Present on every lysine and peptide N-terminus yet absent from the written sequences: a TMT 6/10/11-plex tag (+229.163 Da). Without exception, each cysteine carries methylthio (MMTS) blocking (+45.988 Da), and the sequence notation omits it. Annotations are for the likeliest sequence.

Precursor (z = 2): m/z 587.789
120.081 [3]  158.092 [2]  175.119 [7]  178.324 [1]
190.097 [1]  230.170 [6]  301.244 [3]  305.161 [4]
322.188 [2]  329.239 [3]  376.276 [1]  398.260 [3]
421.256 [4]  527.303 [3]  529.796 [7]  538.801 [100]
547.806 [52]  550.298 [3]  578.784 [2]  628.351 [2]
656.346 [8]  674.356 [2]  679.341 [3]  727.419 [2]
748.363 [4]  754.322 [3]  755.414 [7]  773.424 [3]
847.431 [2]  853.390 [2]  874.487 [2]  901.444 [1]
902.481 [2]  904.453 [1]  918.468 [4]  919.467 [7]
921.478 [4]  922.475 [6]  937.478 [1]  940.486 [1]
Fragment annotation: 120.081 = immonium F, 158.092 = y(1)-NH3, 175.119 = y(1), 230.170 = intact tag, 301.244 = a(1), 305.161 = y(2)-NH3, 322.188 = y(2), 329.239 = b(1), 398.260 = b(2)-H3PO4, 421.256 = y(3), 527.303 = b(3)-H3PO4, 538.801 = parent-H3PO4²⁺, 550.298 = y(4), 578.784 = parent-H2O²⁺, 656.346 = b(4)-H3PO4, 679.341 = y(5), 748.363 = y(6)-H3PO4, 754.322 = b(4), 755.414 = b(5)-H3PO4, 853.390 = b(5), 902.481 = b(6)-H3PO4
Proposed sequence: VS[Phospho]EEVFR 99%
Modifications: phosphorylation on S2
Molecular formula: C46[13C]4H81N11[15N]O18P
Calculated mass: 1173.5634 Da
Matched intensity: 63%
Cleavages seen: 6 of 6
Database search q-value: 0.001
Protein's organism: Mus musculus
Cleavage: one end was not made by the enzyme

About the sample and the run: The sample material stems from Mus musculus. Conditions of this sample: strain: C57BL/6J; material: quadriceps muscle; extract: TiO2 phosphopeptide enrichment (acetyl-lysine flow-through); sex: male; mixed groups: young, aged, aged + Corylin, pooled reference. Digestion of the proteins employed trypsin. Data were collected on Orbitrap Fusion Lumos.